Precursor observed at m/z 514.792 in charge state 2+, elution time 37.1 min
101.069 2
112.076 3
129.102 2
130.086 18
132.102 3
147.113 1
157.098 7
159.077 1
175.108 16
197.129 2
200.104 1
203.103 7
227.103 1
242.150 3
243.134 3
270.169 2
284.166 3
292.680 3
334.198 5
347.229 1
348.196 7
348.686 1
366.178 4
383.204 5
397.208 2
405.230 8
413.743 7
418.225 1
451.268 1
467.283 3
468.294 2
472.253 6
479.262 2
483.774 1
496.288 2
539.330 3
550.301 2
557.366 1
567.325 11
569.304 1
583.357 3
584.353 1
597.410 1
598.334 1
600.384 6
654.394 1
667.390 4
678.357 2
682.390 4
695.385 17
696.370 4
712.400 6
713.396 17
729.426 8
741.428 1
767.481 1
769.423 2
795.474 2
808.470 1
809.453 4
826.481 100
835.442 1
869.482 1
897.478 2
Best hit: TTPERIAQI (almost certain)
PTMs: none | Molecular formula: C44H77N13O15 | Cleavages seen: 5 of 8 | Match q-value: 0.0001 | Protein match: Far upstream element-binding protein 1 (FUBP1, Q96AE4) | Protein's organism: Homo sapiens | Order not shown by the fragments: R5-A7
Fragment assignments: [(132.10, "y1+"), (600.38, "y5+"), (729.43, "y6+"), (826.48, "y7+"), (413.74, "y7++"), (203.10, "b2+"), (769.42, "b7+"), (897.48, "b8+"), (242.15, "y2-H2O+"), (243.13, "y2-NH3+"), (583.36, "y5-NH3+"), (712.40, "y6-NH3+"), (808.47, "y7-H2O+"), (809.45, "y7-NH3+"), (405.23, "y7-NH3++"), (175.11, "a2+"), (741.43, "a7+"), (869.48, "a8+"), (200.10, "internal AQ"), (227.10, "internal PE"), (383.20, "internal PER"), (496.29, "internal PERI"), (567.33, "internal PERIA"), (695.39, "internal PERIAQ")]
Probably mixed in: RTVDPLLSK/2 at m/z 514.81, with y1+ 147.11, y3+ 347.23, b4+ 472.25, y5+ 557.37, b5+ 569.30, b6+ 682.39, b7+ 795.47

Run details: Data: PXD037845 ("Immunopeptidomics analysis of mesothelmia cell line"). The analysed material came from Homo sapiens. Protease digestion: not performed. Note that the instrument was Orbitrap Fusion.